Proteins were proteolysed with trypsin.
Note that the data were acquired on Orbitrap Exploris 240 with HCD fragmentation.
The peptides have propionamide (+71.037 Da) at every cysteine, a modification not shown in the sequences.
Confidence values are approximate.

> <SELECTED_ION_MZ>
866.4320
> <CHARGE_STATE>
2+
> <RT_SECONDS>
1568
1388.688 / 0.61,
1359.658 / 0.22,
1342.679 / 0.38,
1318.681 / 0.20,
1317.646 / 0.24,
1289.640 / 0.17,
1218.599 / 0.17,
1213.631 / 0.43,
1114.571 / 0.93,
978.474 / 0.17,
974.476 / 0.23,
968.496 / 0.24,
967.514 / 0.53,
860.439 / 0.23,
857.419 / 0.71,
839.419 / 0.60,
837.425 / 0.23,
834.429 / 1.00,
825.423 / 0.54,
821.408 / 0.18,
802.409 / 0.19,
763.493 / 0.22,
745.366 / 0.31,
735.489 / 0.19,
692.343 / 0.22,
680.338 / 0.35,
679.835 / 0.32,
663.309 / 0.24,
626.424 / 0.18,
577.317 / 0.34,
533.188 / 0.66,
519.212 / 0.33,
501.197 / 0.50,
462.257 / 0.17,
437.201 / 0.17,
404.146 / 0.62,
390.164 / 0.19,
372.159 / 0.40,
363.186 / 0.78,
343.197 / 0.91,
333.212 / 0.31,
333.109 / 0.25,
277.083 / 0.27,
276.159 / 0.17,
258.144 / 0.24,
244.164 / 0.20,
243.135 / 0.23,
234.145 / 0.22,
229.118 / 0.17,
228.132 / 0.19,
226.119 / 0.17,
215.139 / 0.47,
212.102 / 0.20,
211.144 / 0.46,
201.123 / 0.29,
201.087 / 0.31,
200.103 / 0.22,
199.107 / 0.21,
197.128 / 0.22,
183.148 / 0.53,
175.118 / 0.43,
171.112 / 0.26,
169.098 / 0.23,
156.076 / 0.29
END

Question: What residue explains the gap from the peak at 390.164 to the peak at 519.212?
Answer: A difference of 129.048 is observed; it matches glutamate (E), residue mass 129.043.

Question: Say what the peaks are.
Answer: a(2) = 215.139, b(2) = 243.135, y(2)-H2O = 258.144, y(2) = 276.159, y(3) = 363.186, b(3)-H2O = 372.159, b(3) = 390.164, b(4)-H2O = 501.197, b(4) = 519.212, y(5) = 577.317, y(6) = 692.343, y(12)²⁺ = 745.366, y(7)-H2O = 821.408, p-CH4SO²⁺ = 834.429, y(7) = 839.419, p-H2O²⁺ = 857.419, y(8) = 967.514, y(9) = 1114.571, y(10) = 1213.631, y(11) = 1342.679

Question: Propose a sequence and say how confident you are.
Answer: ELM(+15.99)EVFKFDTISEK (prob. 99%)

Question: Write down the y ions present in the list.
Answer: y2, y3, y5, y6, y7, y8, y9, y10, y11 and y12.

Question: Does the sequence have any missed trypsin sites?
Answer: Total missed: 1 (after K7).

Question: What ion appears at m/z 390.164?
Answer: m/z 390.164 corresponds to b(3), i.e. the first 3 residues (ELM), charge 1+.